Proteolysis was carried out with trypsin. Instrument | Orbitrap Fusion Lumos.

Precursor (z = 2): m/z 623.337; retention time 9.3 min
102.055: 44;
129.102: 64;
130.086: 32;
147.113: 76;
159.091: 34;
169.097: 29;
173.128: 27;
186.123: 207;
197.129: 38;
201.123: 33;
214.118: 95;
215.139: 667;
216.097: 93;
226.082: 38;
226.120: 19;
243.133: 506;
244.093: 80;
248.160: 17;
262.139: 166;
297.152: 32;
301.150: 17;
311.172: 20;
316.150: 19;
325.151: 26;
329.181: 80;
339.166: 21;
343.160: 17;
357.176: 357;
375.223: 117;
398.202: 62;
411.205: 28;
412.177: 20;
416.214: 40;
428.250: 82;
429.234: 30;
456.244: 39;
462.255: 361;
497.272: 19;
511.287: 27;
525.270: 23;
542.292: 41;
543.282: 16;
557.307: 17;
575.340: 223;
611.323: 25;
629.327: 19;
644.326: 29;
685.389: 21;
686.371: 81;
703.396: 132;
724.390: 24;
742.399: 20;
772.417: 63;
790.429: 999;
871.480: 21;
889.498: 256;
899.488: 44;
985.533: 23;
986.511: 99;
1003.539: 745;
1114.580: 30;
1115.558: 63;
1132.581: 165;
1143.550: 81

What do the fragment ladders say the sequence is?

A neutral mass of 1244.659 Da follows from the precursor at m/z 623.337 with charge 2+.

y ladder, read from the C-terminal end, beginning with water plus a proton (19.018):
y1 147.113: +128.095 = K
y2 262.139: +115.026 = D
y3 375.223: +113.084 = L/I
y4 462.255: +87.032 = S
y5 575.340: +113.085 = L/I
y6 703.396: +128.056 = Q
y7 790.429: +87.033 = S
y8 889.498: +99.069 = V
y9 1003.539: +114.041 = N
y10 1132.581: +129.042 = E
Spacing between the final y ion and MH+: 113.09 = L/I

b series from the N-terminal end, starting value H+ (1.007):
b2 243.133: +242.126 = possibly E + L/I, or K + N
b3 357.176: +114.043 = N
b4 456.244: +99.068 = V

Match = LENVSQLSLDK, mass (calc.) = 1244.661 Da. Note that the steps do not separate L from I.

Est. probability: 99%
Fragment ions: 102.055 is imm(E) | 129.102 is y1-H2O | 130.086 is y1-NH3 | 147.113 is y1 | 173.128 is int. LS-CO | 186.123 is int. NV-CO | 201.123 is int. LS | 214.118 is int. NV | 215.139 is a2 | 216.097 is int. SQ | 226.082 is int. EN-H2O | 243.133 is b2 | 244.093 is int. EN | 262.139 is y2 | 301.150 is int. NVS | 316.150 is int. SLD | 325.151 is int. ENV-H2O | 329.181 is a3 | 339.166 is b3-H2O | 343.160 is int. ENV | 357.176 is b3 | 375.223 is y3 | 416.214 is int. SQLS | 428.250 is a4 | 429.234 is int. LSLD | 456.244 is b4 | 462.255 is y4 | 525.270 is b5-H2O | 575.340 is y5 | 685.389 is y6-H2O | 686.371 is y6-NH3 | 703.396 is y6 | 772.417 is y7-H2O | 790.429 is y7 | 871.480 is y8-H2O | 889.498 is y8 | 985.533 is y9-H2O | 986.511 is y9-NH3 | 1003.539 is y9 | 1114.580 is y10-H2O | 1115.558 is y10-NH3 | 1132.581 is y10